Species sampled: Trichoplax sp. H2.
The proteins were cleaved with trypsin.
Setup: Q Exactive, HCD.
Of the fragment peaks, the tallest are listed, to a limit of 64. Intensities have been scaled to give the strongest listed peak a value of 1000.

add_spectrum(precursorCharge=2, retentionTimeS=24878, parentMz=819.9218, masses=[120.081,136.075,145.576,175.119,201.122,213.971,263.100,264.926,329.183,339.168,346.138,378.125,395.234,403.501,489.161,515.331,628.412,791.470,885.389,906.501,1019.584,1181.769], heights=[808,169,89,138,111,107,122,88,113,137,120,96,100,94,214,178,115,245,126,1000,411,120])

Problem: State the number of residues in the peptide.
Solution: Residues: 13.

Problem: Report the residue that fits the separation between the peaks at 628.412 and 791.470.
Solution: The match is tyrosine (Y): gap 163.058, residue mass 163.063.

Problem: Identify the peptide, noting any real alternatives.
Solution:
* EDFDLIDYLNLLR, probability 0.99

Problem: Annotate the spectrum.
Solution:
- y1, 175.119
- y4, 515.331
- y5, 628.412
- y6, 791.470
- y7, 906.501
- y8, 1019.584
- b4-H2O, 489.161
- DF internal, 263.100
- DFD internal, 378.125
- imm(F), 120.081
- imm(Y), 136.075

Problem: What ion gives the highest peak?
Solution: mz=906.501; ion=y7; description=the last 7 residues (DYLNLLR), charge 1+

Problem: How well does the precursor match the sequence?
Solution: Calc. m/z 819.9223, error -0.6 ppm.

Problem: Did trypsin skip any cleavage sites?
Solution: No.